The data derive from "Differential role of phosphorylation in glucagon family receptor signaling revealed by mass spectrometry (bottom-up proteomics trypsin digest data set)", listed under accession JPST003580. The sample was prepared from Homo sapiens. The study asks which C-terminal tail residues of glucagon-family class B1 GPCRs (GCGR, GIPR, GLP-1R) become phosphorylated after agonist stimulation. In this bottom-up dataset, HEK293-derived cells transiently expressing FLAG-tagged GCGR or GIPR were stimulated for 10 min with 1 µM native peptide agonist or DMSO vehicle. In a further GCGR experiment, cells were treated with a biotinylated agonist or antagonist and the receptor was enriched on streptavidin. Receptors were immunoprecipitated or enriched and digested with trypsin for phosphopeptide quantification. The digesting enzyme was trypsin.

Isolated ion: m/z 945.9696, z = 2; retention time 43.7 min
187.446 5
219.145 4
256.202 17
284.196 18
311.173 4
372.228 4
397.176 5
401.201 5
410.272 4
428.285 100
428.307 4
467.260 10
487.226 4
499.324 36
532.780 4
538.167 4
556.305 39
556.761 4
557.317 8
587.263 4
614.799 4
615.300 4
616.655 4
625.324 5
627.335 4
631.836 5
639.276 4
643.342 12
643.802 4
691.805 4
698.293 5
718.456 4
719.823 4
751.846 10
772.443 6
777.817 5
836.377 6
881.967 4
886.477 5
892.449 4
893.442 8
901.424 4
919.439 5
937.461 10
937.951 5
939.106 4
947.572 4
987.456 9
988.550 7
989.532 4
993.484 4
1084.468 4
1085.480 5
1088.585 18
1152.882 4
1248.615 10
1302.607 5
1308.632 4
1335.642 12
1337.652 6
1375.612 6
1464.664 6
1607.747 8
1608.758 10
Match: [Carbamidomethyl]-IISNASC[Carbamidomethyl]TTNC[Carbamidomethyl]LAPLAK [75%] or none of these [25%]
Measured neutral mass: 1889.925 Da
Annotated peaks: 256.20 is a(2) | 284.20 is b(2) | 428.29 is y(4) | 467.26 is b(4)-H2O | 499.32 is y(5) | 556.31 is b(5) | 625.32 is b(6)-H2O | 643.34 is b(6) | 751.85 is y(14)-H2O^2+ | 772.44 is y(7) | 886.48 is y(8) | 937.46 is precursor-NH3^2+ | 987.46 is b(9)-H2O | 1088.59 is y(10) | 1248.62 is y(11) | 1335.64 is y(12) | 1375.61 is b(12)-NH3 | 1607.75 is y(15) | 1608.76 is y(15) isotope